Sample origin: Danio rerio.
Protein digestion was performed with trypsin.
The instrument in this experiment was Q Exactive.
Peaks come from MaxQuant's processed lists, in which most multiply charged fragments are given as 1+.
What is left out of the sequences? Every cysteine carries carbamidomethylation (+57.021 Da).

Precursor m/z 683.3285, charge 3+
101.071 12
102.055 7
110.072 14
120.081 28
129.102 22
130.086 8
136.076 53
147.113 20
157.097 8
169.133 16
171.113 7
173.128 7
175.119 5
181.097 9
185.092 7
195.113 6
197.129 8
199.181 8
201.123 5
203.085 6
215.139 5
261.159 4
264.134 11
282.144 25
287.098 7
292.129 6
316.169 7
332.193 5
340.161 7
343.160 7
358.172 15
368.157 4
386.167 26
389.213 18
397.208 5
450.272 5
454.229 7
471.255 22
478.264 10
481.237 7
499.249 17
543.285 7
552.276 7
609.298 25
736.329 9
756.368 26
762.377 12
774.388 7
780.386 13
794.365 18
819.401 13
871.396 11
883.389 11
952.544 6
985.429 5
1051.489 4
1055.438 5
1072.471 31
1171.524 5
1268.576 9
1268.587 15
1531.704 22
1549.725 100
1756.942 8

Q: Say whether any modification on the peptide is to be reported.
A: Modifications to report: none.

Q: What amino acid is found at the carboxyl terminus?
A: K, that is, lysine.

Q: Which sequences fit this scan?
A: IGGDGVPPSPVSNDFGYGGQK
Certainty: firm, 99%

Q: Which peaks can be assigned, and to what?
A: y1 = 147.11; y3 = 332.19; y4 = 389.21; y4 2+ = 195.11; y5 = 552.28; y6 = 609.30; y7 = 756.37; y8 = 871.40; y9 = 985.43; y10 = 1072.47; y11 = 1171.52; y12 = 1268.59; y15 = 1549.73; b2 = 171.11; b4 = 343.16; b6 = 499.25; b9 = 780.39; y1-H2O = 129.10; y1-NH3 = 130.09; y10-NH3 = 1055.44; y15-H2O = 1531.70; b6-H2O = 481.24; b9-H2O = 762.38; a6 = 471.26; int GV = 157.10; int VP-CO = 169.13; int PS = 185.09; int VP = 197.13; int PPS-H2O = 264.13; int PPS = 282.14; int GGDG = 287.10; int FGY = 368.16; int PPSPV = 478.26; immonium Q = 101.07; immonium F = 120.08; immonium Y = 136.08

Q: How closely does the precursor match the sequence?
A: The calculated m/z comes out at 683.3288, for an error of -0.5 ppm.

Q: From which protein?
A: Far upstream element-binding protein 1 isoform X1 (fubp1, A0AB32TXQ2), residues 36 to 56.